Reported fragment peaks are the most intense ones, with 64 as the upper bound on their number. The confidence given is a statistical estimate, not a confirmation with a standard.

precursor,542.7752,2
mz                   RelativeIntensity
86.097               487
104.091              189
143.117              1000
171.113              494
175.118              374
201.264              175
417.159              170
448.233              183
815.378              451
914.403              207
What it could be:
#1 AVVNSYFER [90%]
Mods: none
Chemical formula: C49H73N13O15
Error: +0.9 ppm
Matched intensity: 62%
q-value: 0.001
Source protein: Aminotransferase (aspC, A0A0H2ZNI6)
Position in protein: 75-83
Species: Streptococcus pneumoniae
Measured neutral mass: 1083.536 Da
Residues the ladder does not order: A1-V2, N4-E8
Assignments: a2 (143.117); b2 (171.113); y1 (175.118); y6 (815.378)

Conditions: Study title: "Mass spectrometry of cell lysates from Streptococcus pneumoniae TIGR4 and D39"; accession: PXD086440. Species listed for the study: Streptococcus pneumoniae TIGR4 and Streptococcus pneumoniae D39. Conditions of this sample: strain: D39; genotype: wild type; material: cell lysate; extract: size-exclusion fractions 4-5, >10 kDa, SDS-PAGE band. Digestion of the proteins employed trypsin. Tandem mass spectra were obtained on Q Exactive HF.